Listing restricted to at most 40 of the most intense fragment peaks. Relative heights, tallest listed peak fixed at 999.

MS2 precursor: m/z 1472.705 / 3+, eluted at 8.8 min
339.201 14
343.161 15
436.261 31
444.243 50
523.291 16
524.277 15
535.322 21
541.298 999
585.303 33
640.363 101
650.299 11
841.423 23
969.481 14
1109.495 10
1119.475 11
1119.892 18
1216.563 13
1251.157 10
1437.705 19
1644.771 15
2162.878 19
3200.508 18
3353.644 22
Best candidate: AATAAAQQQQQQQQQQQQQQQQHQTQSISNDMQVPPQIS at M+1
Confidence: 40%
Other possibilities: AATAAAQQQQQQQQQQQQQQQQHQTQSISN[Deamidated]DMQVPPQIS (10%); none of these (50%)
Observed mass: 4415.093 Da (M+1 peak)
Peak identities (first sequence): 339.20 int. PQI | 444.24 y4 | 523.29 y5-18 | 524.28 y5-17 | 541.30 y5 | 585.30 b7 | 640.36 y6 | 841.42 b9 | 969.48 b10 | 1644.77 y15 | 3200.51 b28

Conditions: Organism of origin: Saccharomyces cerevisiae. Experimental condition: genotype: wild type. The proteins had been digested by trypsin.